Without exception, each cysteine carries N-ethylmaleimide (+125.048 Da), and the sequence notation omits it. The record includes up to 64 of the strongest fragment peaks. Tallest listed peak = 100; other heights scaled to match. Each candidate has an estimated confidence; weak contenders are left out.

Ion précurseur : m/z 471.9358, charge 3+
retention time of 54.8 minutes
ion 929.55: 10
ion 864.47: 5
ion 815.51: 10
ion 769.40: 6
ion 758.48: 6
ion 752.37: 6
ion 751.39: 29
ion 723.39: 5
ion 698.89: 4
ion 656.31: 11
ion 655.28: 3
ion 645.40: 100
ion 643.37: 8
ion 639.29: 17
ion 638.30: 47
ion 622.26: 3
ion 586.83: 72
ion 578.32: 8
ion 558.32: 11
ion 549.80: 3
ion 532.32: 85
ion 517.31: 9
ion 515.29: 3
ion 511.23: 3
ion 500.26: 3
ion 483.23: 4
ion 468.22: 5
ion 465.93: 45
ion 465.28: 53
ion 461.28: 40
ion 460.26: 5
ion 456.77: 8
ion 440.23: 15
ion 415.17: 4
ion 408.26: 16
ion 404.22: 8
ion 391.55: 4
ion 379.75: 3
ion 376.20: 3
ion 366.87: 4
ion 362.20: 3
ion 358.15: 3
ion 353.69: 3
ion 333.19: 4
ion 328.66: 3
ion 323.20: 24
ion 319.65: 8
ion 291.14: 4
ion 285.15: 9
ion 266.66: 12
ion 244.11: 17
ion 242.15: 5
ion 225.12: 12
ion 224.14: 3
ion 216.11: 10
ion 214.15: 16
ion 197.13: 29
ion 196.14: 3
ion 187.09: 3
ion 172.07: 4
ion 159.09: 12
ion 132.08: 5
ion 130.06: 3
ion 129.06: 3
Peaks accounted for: 645.40: y6, 532.32: y5, 586.83: y11++, 465.28: y9++, 638.30: b6-H2O, 465.93: precursor-H2O+++, 461.28: y4, 751.39: b7-H2O, 323.20: y6++, 639.29: b6-NH3, 244.11: internal-GW, 214.15: a2, 408.26: y8++, 159.09: immonium W, 266.66: y5++, 225.12: b2-NH3, 558.32: y10++, 656.31: b6, 815.51: y8, 216.11: internal-GW-CO, 929.55: y9, 285.15: internal-NGI, 643.37: y12++, 578.32: y11-NH3++, 456.77: y9-NH3++, 769.40: b7, 752.37: b7-NH3, 758.48: y7, 864.47: b8-H2O, 242.15: b2, 468.22: b4-NH3, 172.07: internal-NG, 415.17: internal-GWNG, 391.55: y11+++, 358.15: internal-GWN, 129.06: internal-AG, 515.29: y5-NH3, 549.80: y10-NH3++, 379.75: y7++, 224.14: b2-H2O
Sequence: QLGWNGIIAGTRK
Probability: 99%
Modified residues: none | Chemical formula: C63H104N20O17 | Calculated monoisotopic mass: 1412.7888 Da | Error: -2.3 ppm | Cleavages seen: 9 of 12 | Precursor neutral mass: 1412.786 Da | Residues the ladder does not order: G10-K13

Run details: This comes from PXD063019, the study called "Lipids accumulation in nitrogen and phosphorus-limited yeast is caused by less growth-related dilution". The study covers Yarrowia lipolytica and Rhodotorula toruloides. Experimental condition: strain: IFO0880; material: cells; method: label-free data-dependent acquisition, Orbitrap Fusion Lumos. The proteins were cleaved with trypsin. Spectra were acquired by HCD fragmentation.